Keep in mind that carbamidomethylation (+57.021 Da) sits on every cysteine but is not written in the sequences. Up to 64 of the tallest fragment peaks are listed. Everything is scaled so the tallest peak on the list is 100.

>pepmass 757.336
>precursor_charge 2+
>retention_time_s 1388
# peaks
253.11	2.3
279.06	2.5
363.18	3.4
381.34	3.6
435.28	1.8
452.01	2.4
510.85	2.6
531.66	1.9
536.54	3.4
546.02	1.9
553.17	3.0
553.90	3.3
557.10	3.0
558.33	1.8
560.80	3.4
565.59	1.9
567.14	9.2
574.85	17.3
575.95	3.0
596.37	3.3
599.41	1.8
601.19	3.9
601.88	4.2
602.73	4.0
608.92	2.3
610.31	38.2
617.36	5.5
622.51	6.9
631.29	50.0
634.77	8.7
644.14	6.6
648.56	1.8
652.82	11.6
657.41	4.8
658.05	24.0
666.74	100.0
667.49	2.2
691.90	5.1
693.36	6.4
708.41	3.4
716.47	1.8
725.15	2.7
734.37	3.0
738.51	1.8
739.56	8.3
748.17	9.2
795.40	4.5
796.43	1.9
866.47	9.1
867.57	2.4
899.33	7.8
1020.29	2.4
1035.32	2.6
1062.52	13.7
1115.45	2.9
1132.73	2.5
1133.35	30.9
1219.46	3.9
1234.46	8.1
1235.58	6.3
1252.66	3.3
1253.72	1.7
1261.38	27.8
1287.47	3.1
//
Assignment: IIGDHTDM(+15.99)YAQAY (confidence 99%)
Mods: oxidation on M8 | Theoretical neutral mass: 1512.6555 Da | Share of listed intensity explained: 51% | Backbone bonds with an ion: 6 of 12 | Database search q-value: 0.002 | Source protein: Pyruvate:ferredoxin oxidoreductase (nifJ_3, A0A136WEC6) | Position in protein: 440-452 | Protein's organism: Anaerotignum neopropionicum | Observed mass: 1512.657 Da | Order taken from the database: G3-M8
Annotation:
- 253.11: y2
- 363.18: y3-H2O
- 452.01: y4
- 567.14: b10++
- 631.29: b11++
- 644.14: y11++
- 666.74: b12++
- 734.37: b7-H2O
- 748.17: precursor-H2O++
- 899.33: b8
- 1062.52: b9
- 1133.35: b10
- 1261.38: b11
- 1287.47: y11

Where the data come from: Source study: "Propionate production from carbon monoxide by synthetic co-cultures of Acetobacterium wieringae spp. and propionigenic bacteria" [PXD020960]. Organisms in this study: Acetobacterium wieringae and Anaerotignum neopropionicum DSM 3847. Cell pellets lysed in SDS buffer with sonication; 60 µg protein run shortly on SDS-PAGE, lane cut into four slices, reduced, alkylated, in-gel trypsin digested, C18 cleanup; nanoLC C18 reversed phase, LTQ-Orbitrap XL positive mode, data-dependent CID MS/MS, label-free quantitation. Conditions of this sample: strain: Acetobacterium wieringae strain JM + Anaerotignum neopropionicum DSM 3847; material: cell pellet; treatment: carbon monoxide with 20 mM acetate; medium: basal medium with 1 mM formate, 0.1 g/L yeast extract, 20 mM acetate, CO/N2/CO2 (50:30:20) headspace; time: day 15; extract: SDS lysate, in-gel trypsin digest; fraction: gel slice 1. Proteins were digested with trypsin. Precursors were fragmented using CID. Fragment masses are of low resolution, good to about 0.5 m/z.